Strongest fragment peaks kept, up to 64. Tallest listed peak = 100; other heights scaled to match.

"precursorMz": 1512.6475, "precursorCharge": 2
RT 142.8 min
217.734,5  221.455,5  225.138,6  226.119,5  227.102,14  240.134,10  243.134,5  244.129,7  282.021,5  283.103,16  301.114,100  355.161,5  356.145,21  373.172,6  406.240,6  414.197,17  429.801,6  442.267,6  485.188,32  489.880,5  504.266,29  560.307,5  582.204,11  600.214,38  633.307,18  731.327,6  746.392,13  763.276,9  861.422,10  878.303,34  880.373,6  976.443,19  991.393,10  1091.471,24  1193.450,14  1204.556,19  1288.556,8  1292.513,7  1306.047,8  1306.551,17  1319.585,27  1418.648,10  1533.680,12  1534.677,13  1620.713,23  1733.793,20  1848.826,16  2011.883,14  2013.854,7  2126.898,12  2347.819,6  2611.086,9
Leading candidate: DGQLPEEEDYDLSDVDLDDDLEKDEL [high]
PTMs: none
Calculated mass: 3023.2779 Da
Mass error: +0.8 ppm
Cleavages seen: 17 of 25
Measured neutral mass: 3023.280 Da
Fragment ions:
227.10	internal-PE
243.13	y2-H2O
244.13	internal-KD
283.10	b3-H2O
301.11	b3
355.16	internal-EKD-H2O
356.15	internal-PEE
373.17	internal-EKD
414.20	b4
485.19	internal-PEEE
504.27	y4
600.21	internal-PEEED
633.31	y5
746.39	y6
763.28	internal-PEEEDY
861.42	y7
880.37	b8-H2O
976.44	y8
1091.47	y9
1204.56	y10
1306.05	y22++
1306.55	y22++ isotope
1319.59	y11
1418.65	y12
1533.68	y13
1534.68	y13 isotope
1620.71	y14
1733.79	y15
1848.83	y16
2011.88	y17
2126.90	y18
2611.09	y22

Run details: The sample is from Sparus aurata. Peptides were generated by digestion with trypsin. Mass spectrometer used: Q Exactive.